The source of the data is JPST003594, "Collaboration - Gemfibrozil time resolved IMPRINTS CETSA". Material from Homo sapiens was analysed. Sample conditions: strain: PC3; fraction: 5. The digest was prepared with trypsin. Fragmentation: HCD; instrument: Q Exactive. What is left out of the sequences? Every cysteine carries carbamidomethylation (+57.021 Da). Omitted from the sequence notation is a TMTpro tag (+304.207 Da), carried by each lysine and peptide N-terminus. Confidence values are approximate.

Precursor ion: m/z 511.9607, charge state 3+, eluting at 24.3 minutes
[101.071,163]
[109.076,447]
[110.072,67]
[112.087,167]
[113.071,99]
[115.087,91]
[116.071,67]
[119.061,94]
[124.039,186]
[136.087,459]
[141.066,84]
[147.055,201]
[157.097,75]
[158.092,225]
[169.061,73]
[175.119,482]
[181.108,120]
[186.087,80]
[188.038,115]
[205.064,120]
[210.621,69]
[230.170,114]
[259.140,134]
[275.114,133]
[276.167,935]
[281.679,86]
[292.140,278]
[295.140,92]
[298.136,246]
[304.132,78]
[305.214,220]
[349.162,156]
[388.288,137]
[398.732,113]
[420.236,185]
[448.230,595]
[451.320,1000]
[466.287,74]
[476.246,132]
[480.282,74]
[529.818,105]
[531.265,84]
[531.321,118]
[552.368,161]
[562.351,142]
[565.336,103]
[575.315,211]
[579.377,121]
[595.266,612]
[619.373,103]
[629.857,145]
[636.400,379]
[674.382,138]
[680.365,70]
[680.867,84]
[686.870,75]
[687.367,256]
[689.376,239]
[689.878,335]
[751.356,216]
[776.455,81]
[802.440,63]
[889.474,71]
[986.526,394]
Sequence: SRPSQVVAETR (0.99)
Precursor mass error: +0.5 ppm; Bond coverage: 9 of 10; Source protein: Elongation factor 2 (EEF2, P13639); Position in protein: 829-839; Precursor neutral mass: 1532.860 Da
Ions assigned: Q immonium = 101.071, R-NH3 immonium = 112.087, y1-NH3 = 158.092, y1 = 175.119, y2-NH3 = 259.140, y2 = 276.167, tag ion = 305.214, y4 = 476.246, b6²⁺ = 480.282, b7²⁺ = 529.818, b2-NH3 = 531.321, b8²⁺ = 565.336, y5 = 575.315, b9²⁺ = 629.857, y6 = 674.382, y7 = 802.440, y8 = 889.474, y9 = 986.526